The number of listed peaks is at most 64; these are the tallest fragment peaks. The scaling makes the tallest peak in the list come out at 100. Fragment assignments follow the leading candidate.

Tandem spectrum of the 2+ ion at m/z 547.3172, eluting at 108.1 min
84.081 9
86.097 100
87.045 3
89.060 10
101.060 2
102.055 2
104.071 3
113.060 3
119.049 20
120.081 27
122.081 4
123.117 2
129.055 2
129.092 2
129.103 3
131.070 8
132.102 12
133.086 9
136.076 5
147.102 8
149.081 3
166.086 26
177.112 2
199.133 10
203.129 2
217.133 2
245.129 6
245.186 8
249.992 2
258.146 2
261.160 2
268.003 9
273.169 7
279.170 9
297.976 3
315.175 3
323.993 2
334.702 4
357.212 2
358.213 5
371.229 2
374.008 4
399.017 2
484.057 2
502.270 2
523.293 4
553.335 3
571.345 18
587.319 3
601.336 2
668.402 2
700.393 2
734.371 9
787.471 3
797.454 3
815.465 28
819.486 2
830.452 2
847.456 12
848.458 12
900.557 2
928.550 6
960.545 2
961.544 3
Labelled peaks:
ion	m/z
imm. L/I	86.10
b7	815.47
imm. F	120.08
y1	166.09
b5	571.35
imm. K-NH3	84.08
y2	279.17
b8	928.55
PF internal	245.13
LPF internal	358.21
b6^2	334.70
y4	523.29
b7-H2O	797.45
b5-H2O	553.34
a7	787.47
PF-CO internal	217.13
imm. E	102.06
b3	357.21
y2-H2O	261.16
b6	668.40
a8	900.56
b2	258.15
Sequence: KEVTLPFLF, very high, 99%
Mods: none
Chemical formula: C55H84N10O13
Precursor mass error: -1.9 ppm
Share of listed intensity explained: 56%
From protein: GPI ethanolamine phosphate transferase 1 (PIGN, O95427)
Residues: 379-387
Organism: Homo sapiens
Neutral mass: 1092.620 Da
Residues whose order the peaks leave open: K1-E2, T4-L5

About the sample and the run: Source organism: Homo sapiens. HLA class I peptides immunopurified from 1x10^9 cells with W6/32 antibody, eluted with 1% TFA, 5 kDa filtered; Reprosil C18-Aqua capillary column, 180 min 7-40% acetonitrile gradient, Q Exactive Plus data-dependent MS/MS. The sample: strain: HMy2.C1R transfected with HLA-B*40:02; material: B lymphoblastoid cells; extract: HLA class I-bound peptides (W6/32 immunoaffinity, acid elution). Digestion protocol: none (no protease). Ion dissociation was performed by HCD.